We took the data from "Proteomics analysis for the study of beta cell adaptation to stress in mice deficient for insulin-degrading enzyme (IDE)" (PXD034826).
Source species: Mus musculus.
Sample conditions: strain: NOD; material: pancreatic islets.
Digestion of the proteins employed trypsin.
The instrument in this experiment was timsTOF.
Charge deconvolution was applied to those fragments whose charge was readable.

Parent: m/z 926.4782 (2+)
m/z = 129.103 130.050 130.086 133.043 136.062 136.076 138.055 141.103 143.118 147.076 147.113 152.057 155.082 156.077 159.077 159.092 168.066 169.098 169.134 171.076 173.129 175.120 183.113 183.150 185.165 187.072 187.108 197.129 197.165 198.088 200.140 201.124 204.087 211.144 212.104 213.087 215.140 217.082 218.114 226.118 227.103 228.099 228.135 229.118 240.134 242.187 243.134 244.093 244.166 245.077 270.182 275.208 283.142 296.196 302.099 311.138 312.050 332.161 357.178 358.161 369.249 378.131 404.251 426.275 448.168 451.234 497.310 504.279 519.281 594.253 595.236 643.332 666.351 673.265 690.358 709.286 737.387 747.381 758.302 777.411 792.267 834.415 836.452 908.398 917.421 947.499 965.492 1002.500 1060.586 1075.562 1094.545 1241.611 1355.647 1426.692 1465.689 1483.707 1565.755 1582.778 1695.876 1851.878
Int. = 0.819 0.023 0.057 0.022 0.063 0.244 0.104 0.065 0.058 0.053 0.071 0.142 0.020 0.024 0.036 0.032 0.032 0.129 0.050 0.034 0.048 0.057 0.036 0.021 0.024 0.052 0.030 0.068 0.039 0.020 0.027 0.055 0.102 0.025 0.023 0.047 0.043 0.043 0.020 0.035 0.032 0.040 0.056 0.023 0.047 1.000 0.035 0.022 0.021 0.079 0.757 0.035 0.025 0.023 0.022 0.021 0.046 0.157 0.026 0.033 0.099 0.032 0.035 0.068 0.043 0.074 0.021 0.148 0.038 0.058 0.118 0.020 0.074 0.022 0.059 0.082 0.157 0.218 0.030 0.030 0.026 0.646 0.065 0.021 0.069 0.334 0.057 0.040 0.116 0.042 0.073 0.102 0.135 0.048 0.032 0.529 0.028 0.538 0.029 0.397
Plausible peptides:
1. (+57.02)-VLVGANFEEVAFDEKK - 85%
Share of listed intensity explained: 54% | From protein: Protein disulfide-isomerase (P4hb, P09103) | Protein positions: 373-388 | Protein's organism: Mus musculus | Order not fixed by the main ion series: none
Annotation: y(1) at 147.113 | y(2) at 275.208 | y(3) at 404.251 | y(4) at 519.281 | y(5) at 666.351 | y(6) at 737.387 | y(7) at 836.452 | y(8) at 965.492 | y(9) at 1094.545 | y(10) at 1241.611 | y(11) at 1355.647 | y(12) at 1426.692 | y(13) at 1483.707 | y(14) at 1582.778 | y(15) at 1695.876 | b(2) at 270.182 | b(3) at 369.249 | b(4) at 426.275 | b(5) at 497.310 | y(1)-NH3 at 130.086 | y(8)-H2O at 947.499 | y(13)-H2O at 1465.689 | y(14)-NH3 at 1565.755 | a(1) at 129.103 | a(2) at 242.187 | int(EV-CO) at 201.124 | int(DE-CO) at 217.082 | int(VGA) at 228.135 | int(EV) at 229.118 | int(DE) at 245.077 | int(EEV) at 358.161